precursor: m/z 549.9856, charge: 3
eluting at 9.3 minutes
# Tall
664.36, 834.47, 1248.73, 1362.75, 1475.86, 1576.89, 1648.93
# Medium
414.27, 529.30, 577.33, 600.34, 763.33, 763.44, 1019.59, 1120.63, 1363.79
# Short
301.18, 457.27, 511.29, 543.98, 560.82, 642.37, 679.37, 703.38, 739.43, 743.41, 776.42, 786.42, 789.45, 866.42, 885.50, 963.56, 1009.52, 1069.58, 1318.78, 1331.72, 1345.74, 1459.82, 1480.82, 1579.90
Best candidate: ATLNKTGKAVSYLGPK
Estimated confidence: very high, 99%
Mods: none
Calculated mass: 1646.9356 Da
Bond coverage: 12 of 15
From protein: Copper transport protein ATOX1 (Atox1, O08997)
Protein's organism: Mus musculus
Precursor neutral mass: 1646.935 Da
Annotation: y3 = 301.18; y4 = 414.27; y5 = 577.33; y6 = 664.36; y7 = 763.44; y8 = 834.47; y10 = 1019.59; y11 = 1120.63; y11++ = 560.82; y12 = 1248.73; y13 = 1362.75; y14 = 1475.86; y15 = 1576.89; b9 = 885.50; y13-NH3 = 1345.74; b5-NH3 = 511.29; precursor-H2O+++ = 543.98

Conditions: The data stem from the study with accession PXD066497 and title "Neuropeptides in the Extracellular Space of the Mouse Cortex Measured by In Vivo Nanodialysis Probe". The sample originates from Mus musculus. The peptides were measured without protease digestion. Data were collected on timsTOF Pro.